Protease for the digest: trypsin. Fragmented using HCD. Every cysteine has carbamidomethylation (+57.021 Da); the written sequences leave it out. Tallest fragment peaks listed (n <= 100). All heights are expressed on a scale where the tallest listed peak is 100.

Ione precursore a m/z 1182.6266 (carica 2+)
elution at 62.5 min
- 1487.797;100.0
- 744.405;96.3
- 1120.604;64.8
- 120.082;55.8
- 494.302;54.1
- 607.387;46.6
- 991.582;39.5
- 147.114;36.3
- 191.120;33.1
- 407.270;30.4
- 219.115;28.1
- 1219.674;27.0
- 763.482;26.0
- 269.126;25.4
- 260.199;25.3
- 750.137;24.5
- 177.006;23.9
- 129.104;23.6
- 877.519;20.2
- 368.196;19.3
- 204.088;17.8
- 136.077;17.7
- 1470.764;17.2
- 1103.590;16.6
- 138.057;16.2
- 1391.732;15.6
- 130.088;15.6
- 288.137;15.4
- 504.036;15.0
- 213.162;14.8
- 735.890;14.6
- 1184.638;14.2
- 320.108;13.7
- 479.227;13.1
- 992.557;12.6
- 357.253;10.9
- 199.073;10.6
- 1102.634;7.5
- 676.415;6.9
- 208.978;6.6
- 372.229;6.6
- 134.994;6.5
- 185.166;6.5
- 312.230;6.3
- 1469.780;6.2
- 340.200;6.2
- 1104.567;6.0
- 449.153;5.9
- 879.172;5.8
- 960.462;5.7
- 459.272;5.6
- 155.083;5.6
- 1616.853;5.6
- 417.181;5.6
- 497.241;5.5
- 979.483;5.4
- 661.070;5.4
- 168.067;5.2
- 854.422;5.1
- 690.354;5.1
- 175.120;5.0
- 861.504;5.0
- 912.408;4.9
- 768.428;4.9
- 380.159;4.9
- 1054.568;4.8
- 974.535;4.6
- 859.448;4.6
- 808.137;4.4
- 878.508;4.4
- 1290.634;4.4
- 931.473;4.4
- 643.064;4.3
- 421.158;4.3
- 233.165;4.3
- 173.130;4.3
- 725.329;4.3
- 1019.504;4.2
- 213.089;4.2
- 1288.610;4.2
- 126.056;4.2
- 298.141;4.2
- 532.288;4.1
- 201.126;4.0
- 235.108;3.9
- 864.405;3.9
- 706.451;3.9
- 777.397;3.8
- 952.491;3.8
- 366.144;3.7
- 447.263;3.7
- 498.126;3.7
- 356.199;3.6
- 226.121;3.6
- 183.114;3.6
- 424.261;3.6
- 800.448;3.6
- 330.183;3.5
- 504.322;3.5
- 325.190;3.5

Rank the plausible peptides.
LKKAFCEPGNVENNGVLSFIK, fairly confident

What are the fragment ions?
147.114 [y1], 260.199 [y2], 407.270 [y3], 494.302 [y4], 607.387 [y5], 706.451 [y6], 763.482 [y7], 877.519 [y8], 991.582 [y9], 1120.604 [y10], 1219.674 [y11], 1487.797 [y14], 744.405 [y14(2+)], 1616.853 [y15], 129.104 [y1-18], 130.088 [y1-17], 974.535 [y9-17], 1103.590 [y10-17], 1469.780 [y14-18], 1470.764 [y14-17], 735.890 [y14-17(2+)], 859.448 [b7-18], 155.083 [internal-PG], 173.130 [internal-LS-28], 183.114 [internal-LS-18], 185.166 [internal-VL-28], 191.120 [internal-AF-28], 201.126 [internal-LS], 213.162 [internal-VL], 219.115 [internal-AF], 235.108 [internal-SF], 269.126 [internal-PGN], 368.196 [internal-PGNV], 447.263 [internal-VLSF], 497.241 [internal-PGNVE], 120.082 [immonium F]

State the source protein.
Tyrosine--tRNA ligase, cytoplasmic (YARS1, P54577), residues 245 to 265.

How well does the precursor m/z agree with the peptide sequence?
m/z calculated: 1182.6227. Resulting error: +3.3 ppm.

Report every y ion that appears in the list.
y1, y2, y3, y4, y5, y6, y7, y8, y9, y10, y11, y14 and y15.

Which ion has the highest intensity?
Ion: y14. m/z: 1487.797. Corresponds to the last 14 residues (PGNVENNGVLSFIK), charge 1+.